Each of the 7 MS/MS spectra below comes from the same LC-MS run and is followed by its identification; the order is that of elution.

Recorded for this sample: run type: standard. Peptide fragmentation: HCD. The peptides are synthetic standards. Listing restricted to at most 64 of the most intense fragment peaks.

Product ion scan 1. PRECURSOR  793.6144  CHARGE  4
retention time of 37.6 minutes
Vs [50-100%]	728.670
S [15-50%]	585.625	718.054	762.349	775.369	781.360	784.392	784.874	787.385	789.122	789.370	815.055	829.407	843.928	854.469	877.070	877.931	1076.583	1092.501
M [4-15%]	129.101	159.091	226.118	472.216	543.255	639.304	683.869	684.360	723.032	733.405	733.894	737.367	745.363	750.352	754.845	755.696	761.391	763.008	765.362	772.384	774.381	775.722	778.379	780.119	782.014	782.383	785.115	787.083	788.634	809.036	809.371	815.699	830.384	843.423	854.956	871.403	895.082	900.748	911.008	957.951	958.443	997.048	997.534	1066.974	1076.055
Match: GVWEAWTGTPGDC(+57.02)PPAGLSSHTC(+57.02)TRISDR
Confidence: 0.90
Share of listed intensity explained: 36%
Order not fixed by the main ion series: G1-E4, W6-T7, P10-D12, P15-A16, G17-R29
Assigned peaks:
* 745.36 = y13(2+)
* 829.41 = y15(2+) +PA
* 877.93 = y16(2+) +P
* 585.63 = y16(3+)
* 957.95 = y17(2+) +C(+57.02)
* 1092.50 = y20(2+) +PGD
* 728.67 = y20(3+)
* 762.35 = y21(3+) +T
* 781.36 = y22(3+) +G
* 877.07 = y24(3+) +WT
* 900.75 = y25(3+) +A
* 472.22 = b4
* 543.26 = b5 +A
* 830.38 = b7 +WT
* 129.10 = a2
* 226.12 = int. PAG
* 159.09 = W immonium

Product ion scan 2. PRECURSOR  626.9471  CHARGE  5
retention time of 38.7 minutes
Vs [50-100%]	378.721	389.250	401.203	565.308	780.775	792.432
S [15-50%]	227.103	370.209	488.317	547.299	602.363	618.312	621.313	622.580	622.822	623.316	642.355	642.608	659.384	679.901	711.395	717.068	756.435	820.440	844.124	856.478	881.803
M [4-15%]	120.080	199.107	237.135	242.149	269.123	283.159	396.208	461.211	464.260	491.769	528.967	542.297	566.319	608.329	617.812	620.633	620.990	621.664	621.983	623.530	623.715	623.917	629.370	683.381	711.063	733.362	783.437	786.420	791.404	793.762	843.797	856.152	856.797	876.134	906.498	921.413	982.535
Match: VHNLTPEPGNVTIRGVHILTPEPGNVTIR
Confidence: 0.90
Share of listed intensity explained: 58%
Order not fixed by the main ion series: V1-H2, N3-L4, P6-E7, P8-L19, P21-E22, T27-R29
Assigned peaks:
* 389.25 = y3 +TIR
* 488.32 = y4 +V
* 602.36 = y5 +N
* 659.38 = y6 +G
* 756.44 = y7 +P
* 378.72 = y7(2+)
* 982.54 = y9 +PE
* 491.77 = y9(2+)
* 542.30 = y10(2+) +T
* 780.78 = y22(3+)
* 237.14 = b2 +VH
* 464.26 = b4 +NL
* 565.31 = b5 +T
* 283.16 = b5(2+)
* 791.40 = b7 +PE
* 396.21 = b7(2+)
* 683.38 = b19(3+)
* 717.07 = b20(3+) +T
* 792.43 = b22(3+) +PE
* 843.80 = b24(3+) +PG
* 881.80 = b25(3+) +N
* 642.36 = y6-NH3
* 370.21 = y7-NH3(2+)
* 547.30 = b5-H2O
* 621.31 = b12-H2O(2+)
* 783.44 = parent(4+)
* 199.11 = int. TP
* 227.10 = int. PE
* 269.12 = int. PGN

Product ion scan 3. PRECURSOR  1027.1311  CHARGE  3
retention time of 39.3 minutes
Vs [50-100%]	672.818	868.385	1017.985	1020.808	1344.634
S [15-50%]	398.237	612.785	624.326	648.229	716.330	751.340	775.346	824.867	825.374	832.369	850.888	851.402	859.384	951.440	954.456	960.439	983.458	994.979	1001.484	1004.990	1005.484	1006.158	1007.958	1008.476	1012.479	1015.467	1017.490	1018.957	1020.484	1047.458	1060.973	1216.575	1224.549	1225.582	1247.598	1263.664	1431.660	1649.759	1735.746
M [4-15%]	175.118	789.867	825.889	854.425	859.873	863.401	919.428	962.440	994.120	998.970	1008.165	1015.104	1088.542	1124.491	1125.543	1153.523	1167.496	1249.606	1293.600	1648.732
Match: VC(+57.02)SGEDPPKTDLMAFSPSLSQGPDSAEEK
Confidence: 0.90
Share of listed intensity explained: 47%
Order not fixed by the main ion series: V1-D6, P7-M13, S18-L19, P23-K29
Assigned peaks:
* 775.35 = y7
* 832.37 = y8 +G
* 960.44 = y9 +Q
* 1047.46 = y10 +S
* 1247.60 = y12 +SL
* 1344.63 = y13 +P
* 672.82 = y13(2+)
* 1431.66 = y14 +S
* 716.33 = y14(2+)
* 789.87 = y15(2+) +F
* 1649.76 = y16 +A
* 825.37 = y16(2+)
* 1216.58 = y23(2+)
* 648.23 = b6
* 751.34 = b14(2+)
* 1648.73 = b15 +F
* 824.87 = b15(2+)
* 1735.75 = b16 +S
* 868.39 = b16(2+)
* 859.38 = b16-H2O(2+)
* 859.87 = b16-NH3(2+)
* 951.44 = b18-H2O(2+)
* 1007.96 = b19-H2O(2+)
* 1008.48 = b19-NH3(2+)
* 1293.60 = b25-H2O(2+)

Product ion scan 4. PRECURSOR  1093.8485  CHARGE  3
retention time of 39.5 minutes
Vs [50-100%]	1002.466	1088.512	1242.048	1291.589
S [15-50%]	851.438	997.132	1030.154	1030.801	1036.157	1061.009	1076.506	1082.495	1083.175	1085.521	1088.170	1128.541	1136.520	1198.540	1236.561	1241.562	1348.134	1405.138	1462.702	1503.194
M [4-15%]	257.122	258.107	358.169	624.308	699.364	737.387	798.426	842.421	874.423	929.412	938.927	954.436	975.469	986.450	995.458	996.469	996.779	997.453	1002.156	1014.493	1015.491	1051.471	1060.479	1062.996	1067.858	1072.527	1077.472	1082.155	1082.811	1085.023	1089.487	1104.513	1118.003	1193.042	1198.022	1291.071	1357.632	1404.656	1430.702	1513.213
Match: SSTPVNLVSC(+57.02)DGRC(+57.02)PSASIYNYNINTYAR
Confidence: 0.90
Share of listed intensity explained: 28%
Order not fixed by the main ion series: S1-V5, N6-L7, G12-I19, N25-R29
Assigned peaks:
* 624.31 = y5
* 737.39 = y6 +I
* 851.44 = y7 +N
* 1014.49 = y8 +Y
* 1128.54 = y9 +N
* 1291.59 = y10 +Y
* 1060.48 = y18(2+)
* 1118.00 = y19(2+) +D
* 1198.02 = y20(2+) +C(+57.02)
* 1241.56 = y21(2+) +S
* 1291.07 = y22(2+) +V
* 1404.66 = y24(2+) +NL
* 699.36 = b7
* 798.43 = b8 +V
* 1076.51 = b20(2+)
* 996.47 = y8-H2O
* 997.45 = y8-NH3
* 1051.47 = y18-H2O(2+)
* 258.11 = b3-H2O
* 929.41 = b18-H2O(2+)
* 986.45 = b19-NH3(2+)
* 1088.17 = parent-NH3(3+)
* 1015.49 = y8 iso1

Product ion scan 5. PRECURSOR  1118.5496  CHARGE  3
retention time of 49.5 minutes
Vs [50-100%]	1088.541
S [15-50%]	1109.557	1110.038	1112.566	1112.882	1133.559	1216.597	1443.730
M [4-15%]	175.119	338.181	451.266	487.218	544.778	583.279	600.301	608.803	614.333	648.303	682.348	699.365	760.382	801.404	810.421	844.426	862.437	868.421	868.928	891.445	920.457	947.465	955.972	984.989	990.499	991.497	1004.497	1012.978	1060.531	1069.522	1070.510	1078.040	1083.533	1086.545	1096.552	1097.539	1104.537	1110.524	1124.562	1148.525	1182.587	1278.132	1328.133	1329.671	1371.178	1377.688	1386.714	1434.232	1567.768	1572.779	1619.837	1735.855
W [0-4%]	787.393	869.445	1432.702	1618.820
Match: GNDSILVYQGKEQSVYEGGLQPFTEYLYR
Confidence: 0.99
Share of listed intensity explained: 76%
Order not fixed by the main ion series: G1-I5, G10-Q13, T24-E25
Assigned peaks:
* 175.12 = y1 +R
* 338.18 = y2 +Y
* 451.27 = y3 +L
* 614.33 = y4 +Y
* 844.43 = y6 +TE
* 991.50 = y7 +F
* 1088.54 = y8 +P
* 544.78 = y8(2+)
* 1216.60 = y9 +Q
* 608.80 = y9(2+)
* 1329.67 = y10 +L
* 1386.71 = y11 +G
* 1443.73 = y12 +G
* 1572.78 = y13 +E
* 1735.86 = y14 +Y
* 868.42 = y14(2+)
* 1182.59 = y20(2+)
* 1328.13 = y22(2+) +YQ
* 1377.69 = y23(2+) +V
* 1434.23 = y24(2+) +L
* 487.22 = b5
* 600.30 = b6 +L
* 699.37 = b7 +V
* 862.44 = b8 +Y
* 990.50 = b9 +Q
* 1432.70 = b13
* 760.38 = b14(2+) +S
* 1618.82 = b15 +V
* 891.45 = b16(2+) +Y
* 955.97 = b17(2+) +E
* 1012.98 = b19(2+) +GG
* 1069.52 = b20(2+) +L
* 1133.56 = b21(2+) +Q
* 1070.51 = y8-H2O
* 583.28 = b6-NH3
* 682.35 = b7-NH3
* 801.40 = b15-NH3(2+)
* 947.47 = b17-NH3(2+)
* 1060.53 = b20-H2O(2+)
* 1124.56 = b21-H2O(2+)
* 1112.57 = parent-H2O(3+)
* 1112.88 = parent-NH3(3+)
* 868.93 = y14(2+) iso1

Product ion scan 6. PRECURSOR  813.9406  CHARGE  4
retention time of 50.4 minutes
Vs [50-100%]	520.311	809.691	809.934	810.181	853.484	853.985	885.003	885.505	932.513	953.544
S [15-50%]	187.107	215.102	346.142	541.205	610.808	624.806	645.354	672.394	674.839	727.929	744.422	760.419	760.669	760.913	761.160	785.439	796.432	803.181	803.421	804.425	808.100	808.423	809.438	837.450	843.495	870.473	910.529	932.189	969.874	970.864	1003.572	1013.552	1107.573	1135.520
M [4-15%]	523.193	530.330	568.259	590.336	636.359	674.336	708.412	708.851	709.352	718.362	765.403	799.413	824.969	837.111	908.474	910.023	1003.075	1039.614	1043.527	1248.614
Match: DVMLENYRNLVSLGGHSISKPVVVDLLER
Confidence: 0.99
Share of listed intensity explained: 72%
Order not fixed by the main ion series: D1-V2, E5-N9, G15-H16, S17-S19, P21-V22, L26-R29
Assigned peaks:
* 530.33 = y4
* 645.35 = y5 +D
* 744.42 = y6 +V
* 843.50 = y7 +V
* 1039.61 = y9 +PV
* 520.31 = y9(2+)
* 727.93 = y13(2+)
* 824.97 = y15(2+) +GH
* 853.48 = y16(2+) +G
* 910.02 = y17(2+) +L
* 953.54 = y18(2+) +S
* 1003.08 = y19(2+) +V
* 932.19 = y25(3+)
* 969.87 = y26(3+) +L
* 1013.55 = y27(3+) +M
* 760.42 = y27(4+)
* 215.10 = b2 +DV
* 346.14 = b3 +M
* 1135.52 = b9
* 568.26 = b9(2+)
* 1248.61 = b10 +L
* 624.81 = b10(2+)
* 674.34 = b11(2+) +V
* 1043.53 = b19(2+)
* 1107.57 = b20(2+) +K
* 837.11 = b23(3+) +PVV
* 908.47 = b25(3+) +VD
* 708.85 = b12-H2O(2+)
* 709.35 = b12-NH3(2+)
* 765.40 = b13-H2O(2+)
* 187.11 = a2
* 809.44 = parent-H2O(4+)
* 809.69 = parent-NH3(4+)
* 674.84 = b11(2+) iso1
* 760.67 = y27(4+) iso1
* 760.91 = y27(4+) iso2
* 761.16 = y27(4+) iso3
* 809.93 = parent-NH3(4+) iso1
* 810.18 = parent-NH3(4+) iso2
* 837.45 = b23(3+) iso1
* 853.99 = y16(2+) iso1
* 910.53 = y17(2+) iso1
* 1003.57 = y19(2+) iso1

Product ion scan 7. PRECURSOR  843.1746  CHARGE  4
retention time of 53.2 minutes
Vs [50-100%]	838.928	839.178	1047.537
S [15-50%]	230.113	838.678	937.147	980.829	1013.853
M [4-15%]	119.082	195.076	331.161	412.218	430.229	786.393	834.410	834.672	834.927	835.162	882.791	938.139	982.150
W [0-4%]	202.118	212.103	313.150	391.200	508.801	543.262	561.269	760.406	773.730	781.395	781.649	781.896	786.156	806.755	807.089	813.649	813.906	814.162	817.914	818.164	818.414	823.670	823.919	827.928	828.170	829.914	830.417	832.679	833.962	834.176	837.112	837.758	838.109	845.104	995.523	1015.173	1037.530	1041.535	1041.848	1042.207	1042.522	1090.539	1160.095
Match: TQTVMYDLVSELHAQHEELEARLATLESR
Confidence: 0.90
Share of listed intensity explained: 79%
Order not fixed by the main ion series: D7-L8, S10-L12, H13-E20, A21-L26, E27-R29
Assigned peaks:
* 391.20 = y3 +ESR
* 508.80 = y9(2+)
* 995.52 = y17(2+)
* 1160.10 = y20(2+) +SEL
* 773.73 = y20(3+)
* 806.76 = y21(3+) +V
* 882.79 = y23(3+) +DL
* 937.15 = y24(3+) +Y
* 980.83 = y25(3+) +M
* 1013.85 = y26(3+) +V
* 1047.54 = y27(3+) +T
* 817.91 = y28(4+) +Q
* 230.11 = b2 +TQ
* 331.16 = b3 +T
* 430.23 = b4 +V
* 561.27 = b5 +M
* 818.41 = y14-H2O(2+)
* 212.10 = b2-H2O
* 313.15 = b3-H2O
* 412.22 = b4-H2O
* 543.26 = b5-H2O
* 786.39 = b14-NH3(2+)
* 202.12 = a2
* 838.68 = parent-H2O(4+)
* 838.93 = parent-NH3(4+)
* 807.09 = y21(3+) iso1
* 818.16 = y28(4+) iso1
* 839.18 = parent-NH3(4+) iso1